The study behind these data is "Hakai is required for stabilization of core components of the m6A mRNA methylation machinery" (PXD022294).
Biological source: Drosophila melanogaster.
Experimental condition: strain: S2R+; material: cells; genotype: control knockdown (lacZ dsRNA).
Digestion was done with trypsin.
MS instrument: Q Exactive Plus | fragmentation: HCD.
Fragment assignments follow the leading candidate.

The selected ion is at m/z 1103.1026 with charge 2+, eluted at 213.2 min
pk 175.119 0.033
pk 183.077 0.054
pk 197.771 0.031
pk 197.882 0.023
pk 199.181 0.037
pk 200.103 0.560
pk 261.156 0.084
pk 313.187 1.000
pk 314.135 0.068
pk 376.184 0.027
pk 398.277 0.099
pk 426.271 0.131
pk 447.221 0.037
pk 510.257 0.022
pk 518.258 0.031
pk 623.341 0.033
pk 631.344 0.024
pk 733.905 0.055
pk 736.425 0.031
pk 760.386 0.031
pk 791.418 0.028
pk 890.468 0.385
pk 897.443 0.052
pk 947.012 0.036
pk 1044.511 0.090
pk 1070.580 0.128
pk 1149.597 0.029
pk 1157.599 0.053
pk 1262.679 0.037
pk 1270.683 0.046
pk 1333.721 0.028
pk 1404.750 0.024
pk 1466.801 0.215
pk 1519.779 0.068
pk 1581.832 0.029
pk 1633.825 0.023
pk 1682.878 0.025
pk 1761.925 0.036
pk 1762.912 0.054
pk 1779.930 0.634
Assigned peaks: b(2)-NH3 at 183.077, b(2) at 200.103, y(2) at 261.156, b(3) at 313.187, int PTD at 314.135, y(3) at 376.184, a(4) at 398.277, b(4) at 426.271, y(4) at 447.221, int PTDPV at 510.257, y(5) at 518.258, int PTDPVL at 623.341, y(6) at 631.344, y(13)++ at 733.905, y(7) at 760.386, y(14)++ at 791.418, y(16)++ at 890.468, y(8) at 897.443, y(17)++ at 947.012, y(9) at 1044.511, y(10) at 1157.599, y(11) at 1270.683, y(13) at 1466.801, y(14) at 1581.832, y(15) at 1682.878, y(16)-H2O at 1761.925, y(16)-NH3 at 1762.912, y(16) at 1779.930
Proposed sequence: AQLIPTDPVLIFHELAADNK (0.99)
Modified residues: none
Molecular formula: C101H161N25O30
Calculated mass: 2204.1841 Da
Explained intensity: 89%
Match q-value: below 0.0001
Protein match: Isoleucine--tRNA ligase, cytoplasmic (IleRS, Q8MSW0)
Species: Drosophila melanogaster